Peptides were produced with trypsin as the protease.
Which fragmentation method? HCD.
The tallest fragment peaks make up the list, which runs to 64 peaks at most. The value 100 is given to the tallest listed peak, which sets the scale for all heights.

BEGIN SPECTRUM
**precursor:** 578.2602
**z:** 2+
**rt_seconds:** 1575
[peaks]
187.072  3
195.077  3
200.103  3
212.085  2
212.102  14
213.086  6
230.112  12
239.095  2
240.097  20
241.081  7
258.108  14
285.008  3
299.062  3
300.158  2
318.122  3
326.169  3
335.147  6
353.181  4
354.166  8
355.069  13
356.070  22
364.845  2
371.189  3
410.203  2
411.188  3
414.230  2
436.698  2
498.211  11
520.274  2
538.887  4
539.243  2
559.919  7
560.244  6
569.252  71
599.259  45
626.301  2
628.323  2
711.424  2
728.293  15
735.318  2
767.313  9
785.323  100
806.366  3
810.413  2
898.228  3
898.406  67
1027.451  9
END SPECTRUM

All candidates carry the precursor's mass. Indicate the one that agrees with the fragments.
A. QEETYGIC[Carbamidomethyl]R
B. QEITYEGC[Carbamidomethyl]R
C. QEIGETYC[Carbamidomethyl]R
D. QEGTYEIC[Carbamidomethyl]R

Option C: QEIGETYC[Carbamidomethyl]R. Totals of matched b and y ions: 4 for A, 6 for B, 8 for C and 4 for D.

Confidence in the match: confident
Matched peaks: 187.072 int(GE) | 230.112 a2 | 240.097 b2-H2O | 241.081 b2-NH3 | 258.108 b2 | 318.122 y2-NH3 | 335.147 y2 | 353.181 b3-H2O | 354.166 b3-NH3 | 371.189 b3 | 410.203 b4-H2O | 411.188 b4-NH3 | 498.211 y3 | 539.243 b5-H2O | 569.252 precursor-H2O++ | 599.259 y4 | 767.313 y6-H2O | 785.323 y6 | 898.406 y7 | 1027.451 y8